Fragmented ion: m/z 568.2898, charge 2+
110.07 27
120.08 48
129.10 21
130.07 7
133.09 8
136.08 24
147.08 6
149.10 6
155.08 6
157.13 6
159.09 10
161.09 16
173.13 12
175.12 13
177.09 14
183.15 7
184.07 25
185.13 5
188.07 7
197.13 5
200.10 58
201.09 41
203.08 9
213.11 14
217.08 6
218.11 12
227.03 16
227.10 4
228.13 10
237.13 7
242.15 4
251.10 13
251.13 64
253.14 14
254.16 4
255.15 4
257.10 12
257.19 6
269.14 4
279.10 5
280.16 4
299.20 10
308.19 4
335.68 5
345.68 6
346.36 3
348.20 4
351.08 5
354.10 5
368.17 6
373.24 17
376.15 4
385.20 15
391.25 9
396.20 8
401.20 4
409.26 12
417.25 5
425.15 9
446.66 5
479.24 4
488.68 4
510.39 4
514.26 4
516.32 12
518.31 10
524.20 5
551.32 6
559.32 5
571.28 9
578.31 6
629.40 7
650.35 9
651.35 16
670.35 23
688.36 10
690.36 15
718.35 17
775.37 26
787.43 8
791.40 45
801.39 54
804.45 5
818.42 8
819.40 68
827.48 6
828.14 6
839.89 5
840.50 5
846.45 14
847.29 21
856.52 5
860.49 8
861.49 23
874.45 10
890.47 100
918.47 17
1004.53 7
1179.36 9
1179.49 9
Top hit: MPRWFTVQA
Estimated confidence: 99%
Alternatives: n/a
Formula: C53H78N14O12S | Mass error: +0.5 ppm | Explained intensity: 40% | Bonds covered: 6 of 8 | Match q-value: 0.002 | From protein: Tectonin beta-propeller repeat-containing protein 1 (TECPR1, Q7Z6L1) | Location: 549-557 | Taxon: Homo sapiens | Measured neutral mass: 1134.565 Da
What each peak is:
| m/z | ion |
|---|---|
| 120.08 | F immonium |
| 159.09 | W immonium |
| 200.10 | y2-H2O |
| 201.09 | y2-NH3 |
| 218.11 | y2 |
| 368.17 | b3-NH3 |
| 385.20 | b3 |
| 401.20 | y4-NH3 |
| 571.28 | b4 |
| 688.36 | int PRWFT |
| 690.36 | a5 |
| 718.35 | b5 |
| 787.43 | int PRWFTV |
| 791.40 | a6 |
| 801.39 | b6-H2O |
| 819.40 | b6 |
| 890.47 | a7 |
| 918.47 | b7 |
| 1004.53 | y8 |

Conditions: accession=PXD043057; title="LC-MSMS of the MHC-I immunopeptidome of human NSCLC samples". The sample comes from Homo sapiens. Experimental condition: material: lung tumor tissue; clinical group: non-small cell lung carcinoma; extract: MHC class I immunoprecipitation (W6/32), eluted peptides. Protease: none. Analysis was carried out on orbitrap.